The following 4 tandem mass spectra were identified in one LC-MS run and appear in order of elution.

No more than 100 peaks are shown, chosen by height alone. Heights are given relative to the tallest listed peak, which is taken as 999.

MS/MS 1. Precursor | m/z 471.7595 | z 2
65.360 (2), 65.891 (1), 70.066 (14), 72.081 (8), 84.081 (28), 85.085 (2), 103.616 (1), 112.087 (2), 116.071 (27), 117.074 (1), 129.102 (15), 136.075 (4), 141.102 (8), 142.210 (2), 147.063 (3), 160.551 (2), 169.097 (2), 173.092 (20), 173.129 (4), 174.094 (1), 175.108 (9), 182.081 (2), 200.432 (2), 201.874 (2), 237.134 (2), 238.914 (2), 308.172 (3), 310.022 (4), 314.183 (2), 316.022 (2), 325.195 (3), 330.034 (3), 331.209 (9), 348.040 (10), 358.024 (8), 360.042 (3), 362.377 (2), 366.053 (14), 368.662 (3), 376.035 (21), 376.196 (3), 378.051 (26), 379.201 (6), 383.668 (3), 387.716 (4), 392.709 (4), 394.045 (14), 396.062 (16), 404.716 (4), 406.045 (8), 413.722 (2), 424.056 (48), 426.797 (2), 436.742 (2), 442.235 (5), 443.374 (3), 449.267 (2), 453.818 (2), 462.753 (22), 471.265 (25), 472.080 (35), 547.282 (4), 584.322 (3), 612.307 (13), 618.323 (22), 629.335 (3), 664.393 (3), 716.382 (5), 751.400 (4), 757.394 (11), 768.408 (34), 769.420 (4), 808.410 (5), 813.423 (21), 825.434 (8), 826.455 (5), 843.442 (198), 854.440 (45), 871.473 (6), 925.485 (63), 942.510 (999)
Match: APRASERGV, 0.90
Error: +0.2 ppm
Share of listed intensity explained: 64%
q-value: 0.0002
Protein: Neurabin-2 (PPP1R9B, Q96SB3)
Fragment assignments: 175.11 y2, 331.21 y3, 547.28 y5, 618.32 y6, 387.72 y7++, 871.47 y8, 169.10 b2, 325.20 b3, 612.31 b6, 768.41 b7, 825.43 b8, 314.18 y3-NH3, 442.24 y4-H2O, 757.39 y7-NH3, 379.20 y7-NH3++, 854.44 y8-NH3, 308.17 b3-NH3, 751.40 b7-NH3, 376.20 b7-NH3++, 808.41 b8-NH3, 141.10 a2, 462.75 precursor-H2O++, 942.51 precursor, 70.07 immonium P, 72.08 immonium V, 112.09 immonium R-NH3

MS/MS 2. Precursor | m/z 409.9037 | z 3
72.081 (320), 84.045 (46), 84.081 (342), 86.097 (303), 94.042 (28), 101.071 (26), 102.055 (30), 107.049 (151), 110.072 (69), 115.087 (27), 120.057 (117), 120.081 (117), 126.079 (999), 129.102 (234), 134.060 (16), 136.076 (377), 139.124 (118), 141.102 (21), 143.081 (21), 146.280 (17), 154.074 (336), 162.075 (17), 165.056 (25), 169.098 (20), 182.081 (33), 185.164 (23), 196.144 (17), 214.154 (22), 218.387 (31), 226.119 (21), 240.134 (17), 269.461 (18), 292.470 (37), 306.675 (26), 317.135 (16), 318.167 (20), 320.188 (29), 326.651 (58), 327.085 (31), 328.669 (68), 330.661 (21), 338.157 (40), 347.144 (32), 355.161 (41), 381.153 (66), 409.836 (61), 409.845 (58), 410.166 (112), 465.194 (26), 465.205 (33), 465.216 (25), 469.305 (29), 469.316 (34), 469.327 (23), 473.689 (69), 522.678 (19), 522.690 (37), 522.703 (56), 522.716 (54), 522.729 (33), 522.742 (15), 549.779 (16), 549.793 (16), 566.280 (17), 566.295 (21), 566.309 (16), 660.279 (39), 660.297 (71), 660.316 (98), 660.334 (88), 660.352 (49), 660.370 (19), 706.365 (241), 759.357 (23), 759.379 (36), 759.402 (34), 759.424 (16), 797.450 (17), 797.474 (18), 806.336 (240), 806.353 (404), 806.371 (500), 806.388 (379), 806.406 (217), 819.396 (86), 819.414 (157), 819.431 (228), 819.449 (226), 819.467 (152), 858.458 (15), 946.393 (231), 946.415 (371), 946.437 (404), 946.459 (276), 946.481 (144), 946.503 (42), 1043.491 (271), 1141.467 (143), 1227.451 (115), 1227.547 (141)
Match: KQIVVGGHRSF, 0.85
Error: +0.7 ppm
Share of listed intensity explained: 15%
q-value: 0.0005
Protein: Protein GREB1 (GREB1, Q4ZG55)
Fragment assignments: 660.32 y6, 330.66 y6++, 759.38 y7, 858.46 y8, 469.32 b4, 819.47 b8, 240.13 b2-NH3, 120.08 b2-H2O++, 72.08 immonium V, 84.05 immonium Q-NH3, 84.08 immonium K-NH3, 86.10 immonium L/I, 101.07 immonium Q, 110.07 immonium H

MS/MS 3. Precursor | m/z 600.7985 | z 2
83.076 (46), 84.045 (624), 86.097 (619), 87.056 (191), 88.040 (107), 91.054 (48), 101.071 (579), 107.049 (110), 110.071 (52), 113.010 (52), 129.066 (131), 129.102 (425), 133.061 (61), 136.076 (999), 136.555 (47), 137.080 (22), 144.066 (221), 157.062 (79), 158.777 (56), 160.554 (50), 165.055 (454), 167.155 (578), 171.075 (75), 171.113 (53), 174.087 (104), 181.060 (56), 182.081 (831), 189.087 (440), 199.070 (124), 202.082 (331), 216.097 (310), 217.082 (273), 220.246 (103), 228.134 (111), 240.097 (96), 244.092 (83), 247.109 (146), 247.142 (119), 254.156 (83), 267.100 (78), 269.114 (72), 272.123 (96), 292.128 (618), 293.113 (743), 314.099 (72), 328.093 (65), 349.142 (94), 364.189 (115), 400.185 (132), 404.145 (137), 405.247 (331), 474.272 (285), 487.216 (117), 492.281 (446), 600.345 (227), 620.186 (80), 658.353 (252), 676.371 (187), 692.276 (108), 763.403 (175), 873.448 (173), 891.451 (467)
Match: KLYSPSSQQY, 0.99
Error: +0.2 ppm
Share of listed intensity explained: 58%
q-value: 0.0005
Protein: Elongator complex protein 1 (ELP1, O95163)
Fragment assignments: 182.08 y1, 405.25 b3, 492.28 b4, 676.37 b6, 763.40 b7, 891.45 b8, 292.13 y2-H2O, 293.11 y2-NH3, 692.28 y6-NH3, 474.27 b4-H2O, 658.35 b6-H2O, 873.45 b8-H2O, 216.10 internal SQ, 272.12 internal SPS, 364.19 internal LYS, 400.19 internal PSSQ, 84.05 immonium Q-NH3, 86.10 immonium L/I, 101.07 immonium Q, 136.08 immonium Y, 137.08 immonium Y isotope

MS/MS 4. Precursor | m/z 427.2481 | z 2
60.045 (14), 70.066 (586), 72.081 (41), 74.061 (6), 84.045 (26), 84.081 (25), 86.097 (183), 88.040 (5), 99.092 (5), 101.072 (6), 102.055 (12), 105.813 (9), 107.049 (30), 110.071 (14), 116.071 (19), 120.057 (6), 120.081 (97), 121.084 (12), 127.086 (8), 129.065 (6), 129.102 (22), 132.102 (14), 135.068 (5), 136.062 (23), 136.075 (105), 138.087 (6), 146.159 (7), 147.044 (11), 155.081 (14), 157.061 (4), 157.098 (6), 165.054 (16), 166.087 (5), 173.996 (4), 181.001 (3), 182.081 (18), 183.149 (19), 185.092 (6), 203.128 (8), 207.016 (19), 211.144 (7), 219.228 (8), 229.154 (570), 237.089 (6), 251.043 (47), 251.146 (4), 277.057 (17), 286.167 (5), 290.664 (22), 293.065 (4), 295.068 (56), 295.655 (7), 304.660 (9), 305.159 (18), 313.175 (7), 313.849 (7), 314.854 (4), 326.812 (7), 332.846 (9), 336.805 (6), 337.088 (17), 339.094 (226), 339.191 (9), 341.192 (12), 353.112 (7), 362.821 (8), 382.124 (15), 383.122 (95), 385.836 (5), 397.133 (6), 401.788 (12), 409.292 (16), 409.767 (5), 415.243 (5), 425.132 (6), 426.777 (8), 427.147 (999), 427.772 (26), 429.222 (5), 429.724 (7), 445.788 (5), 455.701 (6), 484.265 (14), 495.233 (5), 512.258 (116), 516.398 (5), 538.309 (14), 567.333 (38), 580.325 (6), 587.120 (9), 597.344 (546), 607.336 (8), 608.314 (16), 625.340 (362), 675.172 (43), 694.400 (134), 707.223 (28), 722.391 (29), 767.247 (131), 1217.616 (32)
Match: SPRGNLPL, 0.95
Error: -0.1 ppm
Share of listed intensity explained: 50%
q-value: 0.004
Protein: Inositol-trisphosphate 3-kinase B (ITPKB, P27987)
Fragment assignments: 132.10 y1, 229.15 y2, 185.09 b2, 341.19 b3, 512.26 b5, 625.34 b6, 313.18 b6++, 722.39 b7, 211.14 y2-H2O, 495.23 b5-NH3, 607.34 b6-H2O, 608.31 b6-NH3, 304.66 b6-NH3++, 60.05 a1, 157.10 a2, 484.27 a5, 597.34 a6, 694.40 a7, 538.31 internal PRGNL, 70.07 immonium P, 86.10 immonium L/I

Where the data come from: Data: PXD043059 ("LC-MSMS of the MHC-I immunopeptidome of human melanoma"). The sample derives from Homo sapiens. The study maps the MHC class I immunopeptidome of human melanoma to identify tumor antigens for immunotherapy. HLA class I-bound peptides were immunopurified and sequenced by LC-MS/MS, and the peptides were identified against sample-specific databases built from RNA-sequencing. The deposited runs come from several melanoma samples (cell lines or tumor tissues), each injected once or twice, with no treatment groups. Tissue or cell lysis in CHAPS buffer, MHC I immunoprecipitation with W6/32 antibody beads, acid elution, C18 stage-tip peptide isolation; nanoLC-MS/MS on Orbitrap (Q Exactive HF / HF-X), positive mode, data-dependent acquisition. The sample: extract: MHC class I immunoprecipitated peptides. Protease digestion: not performed.